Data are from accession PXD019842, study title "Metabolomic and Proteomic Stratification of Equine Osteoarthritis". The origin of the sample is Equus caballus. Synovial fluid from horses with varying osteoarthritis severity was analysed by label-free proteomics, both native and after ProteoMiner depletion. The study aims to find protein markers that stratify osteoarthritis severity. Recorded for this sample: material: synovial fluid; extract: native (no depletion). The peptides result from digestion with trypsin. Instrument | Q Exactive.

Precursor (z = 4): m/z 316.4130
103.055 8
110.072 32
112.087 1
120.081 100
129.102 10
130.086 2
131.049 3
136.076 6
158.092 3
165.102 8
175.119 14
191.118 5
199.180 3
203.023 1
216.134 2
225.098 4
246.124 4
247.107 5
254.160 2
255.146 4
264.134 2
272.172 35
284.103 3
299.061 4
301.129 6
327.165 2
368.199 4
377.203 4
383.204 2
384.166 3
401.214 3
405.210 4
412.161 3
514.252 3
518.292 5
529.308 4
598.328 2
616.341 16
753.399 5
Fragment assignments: 175.119 = y1 +R, 272.172 = y2 +P, 401.214 = y3 +E, 529.308 = y4 +K, 616.341 = y5 +S, 753.399 = y6 +H, 377.203 = y6++, 158.092 = y1-NH3, 254.160 = y2-H2O, 255.146 = y2-NH3, 383.204 = y3-H2O, 598.328 = y5-H2O, 368.199 = y6-H2O++, 514.252 = y8-NH3++, 191.118 = a2, 216.134 = internal-SK, 225.098 = internal-HS, 301.129 = internal-YH, 110.072 = H immonium, 112.087 = R-NH3 immonium, 120.081 = F immonium, 136.076 = Y immonium
Best candidate: AFQYHSKEPR
Certainty: 0.99
Modifications: none
Calculated monoisotopic mass: 1261.6204 Da
Precursor error: +2.0 ppm
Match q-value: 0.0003
Source protein: Plasminogen (PLG, A0A9L0SQ87)
Organism: Equus caballus
Observed mass: 1261.623 Da
Order not shown by the fragments: A1-Y4